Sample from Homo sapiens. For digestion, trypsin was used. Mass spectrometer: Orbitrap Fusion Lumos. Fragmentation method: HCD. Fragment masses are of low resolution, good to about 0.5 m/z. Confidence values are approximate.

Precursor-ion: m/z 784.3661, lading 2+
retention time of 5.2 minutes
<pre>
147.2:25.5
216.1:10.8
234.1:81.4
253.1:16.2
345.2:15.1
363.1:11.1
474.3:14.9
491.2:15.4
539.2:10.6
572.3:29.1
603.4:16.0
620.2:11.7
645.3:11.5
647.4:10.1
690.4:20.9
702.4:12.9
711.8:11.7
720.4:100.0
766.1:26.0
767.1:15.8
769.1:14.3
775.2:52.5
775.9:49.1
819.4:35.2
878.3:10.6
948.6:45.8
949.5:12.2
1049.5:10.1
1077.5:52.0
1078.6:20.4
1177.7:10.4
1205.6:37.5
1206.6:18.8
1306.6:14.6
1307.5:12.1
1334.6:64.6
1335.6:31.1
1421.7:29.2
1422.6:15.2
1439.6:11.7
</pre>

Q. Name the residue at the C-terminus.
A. Lysine [K].

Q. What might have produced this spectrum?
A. LREQYEEEQESK (99%)

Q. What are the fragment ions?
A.
147.2	y1
234.1	y2
363.1	y3
491.2	y4
620.2	y5
878.3	y7
690.4	b5
819.4	b6
948.6	b7
1077.5	b8
539.2	b8^2+
1205.6	b9
1334.6	b10
1421.7	b11
345.2	y3-H2O
474.3	y4-NH3
253.1	b2-NH3
1049.5	a8
1306.6	a10
603.4	b9^2+ or y5-NH3
775.2	precursor-H2O^2+
949.5	b7 isotope
1078.6	b8 isotope
1206.6	b9 isotope
1335.6	b10 isotope
1422.6	b11 isotope

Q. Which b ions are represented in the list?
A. b5, b6, b7, b8, b9, b10 and b11.